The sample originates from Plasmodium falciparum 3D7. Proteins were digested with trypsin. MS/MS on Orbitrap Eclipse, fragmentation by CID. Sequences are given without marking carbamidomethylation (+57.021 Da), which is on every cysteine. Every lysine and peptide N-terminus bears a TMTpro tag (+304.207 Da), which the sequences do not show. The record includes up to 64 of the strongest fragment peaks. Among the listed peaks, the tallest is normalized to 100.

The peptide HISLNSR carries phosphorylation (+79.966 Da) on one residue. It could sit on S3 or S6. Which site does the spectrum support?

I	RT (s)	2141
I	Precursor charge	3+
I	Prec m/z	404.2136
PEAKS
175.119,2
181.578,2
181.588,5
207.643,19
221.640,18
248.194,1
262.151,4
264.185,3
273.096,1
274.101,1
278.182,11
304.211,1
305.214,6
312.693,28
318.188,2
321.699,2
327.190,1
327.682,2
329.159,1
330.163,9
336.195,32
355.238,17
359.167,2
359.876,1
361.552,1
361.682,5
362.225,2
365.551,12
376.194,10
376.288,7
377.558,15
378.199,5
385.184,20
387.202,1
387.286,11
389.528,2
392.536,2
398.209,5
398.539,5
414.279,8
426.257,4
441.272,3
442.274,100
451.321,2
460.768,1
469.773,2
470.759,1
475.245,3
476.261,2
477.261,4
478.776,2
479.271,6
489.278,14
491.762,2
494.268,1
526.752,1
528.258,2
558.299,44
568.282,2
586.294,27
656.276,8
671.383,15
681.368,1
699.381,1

Position of the modification: S3. Written out: HIS[Phospho]LNSR. There is a fit between b3^2+ at 361.682, y3 at 376.194 and y4 at 489.278 and S3, and none between b3^2+ at 361.682, y3 at 376.194 and y4 at 489.278 and S6.

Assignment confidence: almost certain
Fragment ions: 442.27 is b1, 558.30 is y5-98, 336.20 is y6-98^2+, 312.69 is b3-98^2+, 385.18 is y6^2+, 221.64 is b1^2+, 671.38 is y6-98, 489.28 is y4, 278.18 is b2^2+, 376.19 is y3, 414.28 is a1, 656.28 is y5, 305.21 is whole tag, 361.68 is b3^2+, 398.54 is precursor-17^3+, 398.21 is precursor-18^3+, 262.15 is y2, 426.26 is b5-98^2+, 475.25 is b5^2+, 359.17 is y3-17, 175.12 is y1, 469.77 is b6-98^2+